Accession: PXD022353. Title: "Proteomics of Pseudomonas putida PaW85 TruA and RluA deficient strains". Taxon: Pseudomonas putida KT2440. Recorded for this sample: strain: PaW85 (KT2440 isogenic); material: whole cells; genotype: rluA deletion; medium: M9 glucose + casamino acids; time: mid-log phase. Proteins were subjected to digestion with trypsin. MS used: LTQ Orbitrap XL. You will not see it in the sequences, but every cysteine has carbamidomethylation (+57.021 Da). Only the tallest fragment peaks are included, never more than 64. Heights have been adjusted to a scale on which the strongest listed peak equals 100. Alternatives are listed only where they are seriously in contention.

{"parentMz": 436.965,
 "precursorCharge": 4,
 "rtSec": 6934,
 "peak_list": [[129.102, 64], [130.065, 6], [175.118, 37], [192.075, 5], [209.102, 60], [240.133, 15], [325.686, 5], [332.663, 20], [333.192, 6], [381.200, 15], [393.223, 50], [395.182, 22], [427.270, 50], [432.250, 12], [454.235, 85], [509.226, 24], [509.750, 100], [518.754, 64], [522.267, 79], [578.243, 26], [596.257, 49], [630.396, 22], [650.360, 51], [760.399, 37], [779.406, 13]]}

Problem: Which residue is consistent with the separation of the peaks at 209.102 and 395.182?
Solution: Taking the difference yields 186.080, in agreement with tryptophan (W), residue mass 186.079.

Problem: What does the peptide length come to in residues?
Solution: 15 amino acid residues.

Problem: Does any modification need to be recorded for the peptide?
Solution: No, there is none to report.

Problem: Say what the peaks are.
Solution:
175.118: y1
209.102: b2
325.686: y5++
381.200: y6-H2O++
393.223: y3
395.182: b3
454.235: y8++
509.226: b4
509.750: y9-H2O++
518.754: y9++
522.267: y4
578.243: b5-H2O
596.257: b5
650.360: y5
779.406: y6

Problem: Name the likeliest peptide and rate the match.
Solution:
1. AHWNSLEGAEKEAFR: 0.99

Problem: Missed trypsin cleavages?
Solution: Yes, 1: after K11.

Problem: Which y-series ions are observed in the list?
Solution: y1, y3, y4, y5, y6, y8 and y9.

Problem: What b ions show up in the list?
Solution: b2, b3, b4 and b5.

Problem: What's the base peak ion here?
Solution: m/z 509.750 is due to y9-H2O++, that is, the last 9 residues (EGAEKEAFR), charge 2+ after loss of water.